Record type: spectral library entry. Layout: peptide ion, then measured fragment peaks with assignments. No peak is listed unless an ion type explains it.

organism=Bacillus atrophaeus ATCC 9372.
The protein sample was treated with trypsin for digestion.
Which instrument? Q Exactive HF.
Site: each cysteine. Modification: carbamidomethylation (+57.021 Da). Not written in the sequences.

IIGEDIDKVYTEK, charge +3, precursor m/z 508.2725
129.1019[33.2] [y1-H2O]
130.0859[17.4] [y1-NH3]
136.0753[9.3] [immonium Y]
143.1179[3.0] [int. IG-CO]
147.1125[31.3] [y1]
159.0759[14.9] [int. GE-CO]
171.1124[8.0] [int. IG]
187.0711[19.0] [int. GE]
199.1800[84.9] [a2]
201.1226[9.0] [int. DI-CO]
227.1746[15.4] [b2]
229.1176[3.1] [int. DI]
244.1296[6.2] [int. DK]
258.1444[8.7] [y2-H2O]
276.1547[6.2] [y2]
302.0975[30.6] [int. GED]
344.1468[3.1] [int. DID]
377.2025[12.8] [y3]
384.2196[2.6] [y6^2]
415.1810[8.4] [int. IGED]
472.2375[3.0] [int. DIDK]
498.2744[10.0] [y8^2]
540.2657[20.4] [y4]
546.7797[3.7] [y9-H2O^2]
555.7860[21.7] [y9^2]
611.3022[5.8] [y10-H2O^2]
620.3063[7.1] [y10^2]
621.3218[3.2] [y5-H2O]
639.3335[14.9] [y5]
639.8104[6.6] [y11-H2O^2]
648.8176[100.0] [y11^2]
705.3584[34.4] [y12^2]
767.4264[16.1] [y6]
864.4409[3.6] [y7-H2O]
882.4554[36.5] [y7]
1110.5684[16.6] [y9]
Confidence in the match: almost certain, 99%

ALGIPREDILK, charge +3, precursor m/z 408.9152
86.0968[100.0] [immonium L/I]
129.1020[24.4] [y1-H2O]
130.0862[20.8] [y1-NH3]
143.1175[18.0] [int. LG-CO]
147.1124[31.8] [y1]
157.1331[62.7] [a2]
171.1124[3.6] [int. LG]
185.1280[10.0] [b2]
242.1494[2.9] [b3]
242.1842[2.3] [y2-H2O]
260.1971[8.5] [y2]
373.2796[5.0] [y3]
427.2416[2.1] [y7-NH3^2]
435.7542[14.8] [y7^2]
498.2289[6.2] [int. PRED]
520.8073[33.6] [y9^2]
577.3516[7.2] [y10^2]
611.3148[6.7] [int. PREDI]
724.3955[5.2] [int. PREDIL]
853.4817[3.2] [y7-NH3]
870.5018[13.2] [y7]
Confidence in the match: almost certain, 99%